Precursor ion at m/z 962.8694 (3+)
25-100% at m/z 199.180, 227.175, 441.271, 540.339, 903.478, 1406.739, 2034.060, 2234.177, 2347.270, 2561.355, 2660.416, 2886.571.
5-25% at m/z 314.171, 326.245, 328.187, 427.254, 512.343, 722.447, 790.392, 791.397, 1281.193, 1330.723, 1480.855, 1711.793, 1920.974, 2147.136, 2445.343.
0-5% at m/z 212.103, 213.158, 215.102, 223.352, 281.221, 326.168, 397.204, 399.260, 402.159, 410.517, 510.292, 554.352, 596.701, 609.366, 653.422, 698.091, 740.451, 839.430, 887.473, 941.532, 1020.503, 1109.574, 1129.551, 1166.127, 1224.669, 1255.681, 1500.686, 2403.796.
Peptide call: IIVDVISILDKGVDTRGEAVGVYGIER, probability 90%
Cleavages seen: 11 of 26 | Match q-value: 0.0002 | From protein: Uncharacterized protein (NVIE_004270, A0A060HN22) | Precursor neutral mass: 2885.586 Da | Order not shown by the fragments: G12-D14, T15-R27
Peak assignments: 199.18 -> a2 | 213.16 -> internal IV | 215.10 -> internal VD | 227.18 -> b2 | 314.17 -> internal VDV | 326.25 -> b3 | 328.19 -> internal IVD | 427.25 -> internal IVDV | 441.27 -> b4 | 512.34 -> a5 | 540.34 -> b5 | 653.42 -> b6 | 722.45 -> b7-H2O | 740.45 -> b7 | 839.43 -> y16^2 | 903.48 -> y17^2 | 1281.19 -> y24^2 | 1330.72 -> y25^2 | 1406.74 -> y13 | 1480.86 -> b14 | 1920.97 -> y18 | 2034.06 -> y19 | 2147.14 -> y20 | 2234.18 -> y21 | 2347.27 -> y22 | 2561.36 -> y24 | 2660.42 -> y25

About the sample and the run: Sample organism: Nitrososphaera viennensis EN76. For digestion, trypsin was used. Tandem mass spectra were obtained on Q Exactive Plus. Peaks come from MaxQuant's processed lists, in which most multiply charged fragments are given as 1+.